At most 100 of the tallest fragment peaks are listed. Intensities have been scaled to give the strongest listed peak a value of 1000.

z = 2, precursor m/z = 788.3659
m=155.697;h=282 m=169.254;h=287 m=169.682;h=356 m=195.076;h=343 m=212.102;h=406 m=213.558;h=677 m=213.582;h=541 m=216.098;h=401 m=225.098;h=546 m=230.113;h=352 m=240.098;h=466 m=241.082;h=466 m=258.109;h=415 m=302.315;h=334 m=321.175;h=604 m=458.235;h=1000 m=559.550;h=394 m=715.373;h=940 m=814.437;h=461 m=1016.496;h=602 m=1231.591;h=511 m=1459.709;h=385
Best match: QESSQSDVGSLHSSK
ID confidence: 99%
Precursor mass error: +0.0 ppm
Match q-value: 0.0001
From protein: Transcription factor 7-like 2 (TCF7L2, Q9NQB0)
Organism: Homo sapiens
Ions assigned:
216.098,internal SQ
225.098,internal HS
230.113,a2
240.098,b2-H2O
241.082,b2-NH3
258.109,b2
321.175,y3
458.235,y4
715.373,y7
814.437,y8
1016.496,y10
1231.591,y12

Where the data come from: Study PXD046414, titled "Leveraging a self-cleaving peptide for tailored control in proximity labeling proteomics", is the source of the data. The sample was obtained from Homo sapiens. Digestion of the proteins employed trypsin. Instrument = Q Exactive HF. Multiply charged fragments may be listed at their singly charged m/z, since the data were charge-deconvoluted.